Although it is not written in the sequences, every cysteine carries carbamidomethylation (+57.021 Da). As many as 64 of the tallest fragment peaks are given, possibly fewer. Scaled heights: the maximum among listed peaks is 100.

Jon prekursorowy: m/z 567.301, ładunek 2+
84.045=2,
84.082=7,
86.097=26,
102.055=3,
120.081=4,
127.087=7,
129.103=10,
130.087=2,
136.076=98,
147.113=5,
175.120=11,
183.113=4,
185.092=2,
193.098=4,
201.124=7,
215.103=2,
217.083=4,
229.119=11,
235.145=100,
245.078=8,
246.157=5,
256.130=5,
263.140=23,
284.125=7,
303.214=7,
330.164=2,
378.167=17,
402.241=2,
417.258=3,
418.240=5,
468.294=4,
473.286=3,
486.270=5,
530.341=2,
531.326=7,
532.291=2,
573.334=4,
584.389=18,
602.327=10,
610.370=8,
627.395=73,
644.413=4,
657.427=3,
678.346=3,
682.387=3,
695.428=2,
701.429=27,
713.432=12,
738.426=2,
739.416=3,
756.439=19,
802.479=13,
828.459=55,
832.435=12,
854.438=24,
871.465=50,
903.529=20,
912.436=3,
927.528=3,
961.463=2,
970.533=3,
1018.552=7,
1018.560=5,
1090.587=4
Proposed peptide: YVDEPLK[Carbamyl]AR (good, 90%)
Molecular formula: C50H80N14O16
Calculated monoisotopic mass: 1132.5877 Da
Matched intensity: 60%
Cleavages seen: 8 of 8
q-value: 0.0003
Protein match: ATP-dependent RNA helicase SrmB (srmB, A0A7H8UE11)
Precursor neutral mass: 1132.587 Da
Stretches of unproven order: none
Peak annotations: y(1) +R = 175.120; y(2) +A = 246.157; y(3) +K[Carbamyl] = 417.258; y(4) +L = 530.341; y(5) +P = 627.395; y(6) +E = 756.439; y(7) +D = 871.465; y(8) +V = 970.533; b(2) +YV = 263.140; b(3) +D = 378.167; y(5)-NH3 = 610.370; y(6)-H2O = 738.426; y(6)-NH3 = 739.416; y(7)-NH3 = 854.438; a(2) = 235.145; int(VD) = 215.103; int(DE-CO) = 217.083; int(DE) = 245.078; imm. E-H2O = 84.045; imm. L/I = 86.097; imm. E = 102.055; imm. Y = 136.076

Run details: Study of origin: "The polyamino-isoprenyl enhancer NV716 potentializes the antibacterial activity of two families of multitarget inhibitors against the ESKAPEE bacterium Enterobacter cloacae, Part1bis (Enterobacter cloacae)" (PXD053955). Species sampled: Enterobacter cloacae. Protease used: trypsin. Instrument for these spectra: Q Exactive Plus. Note that fragments of known charge are reported as if singly charged.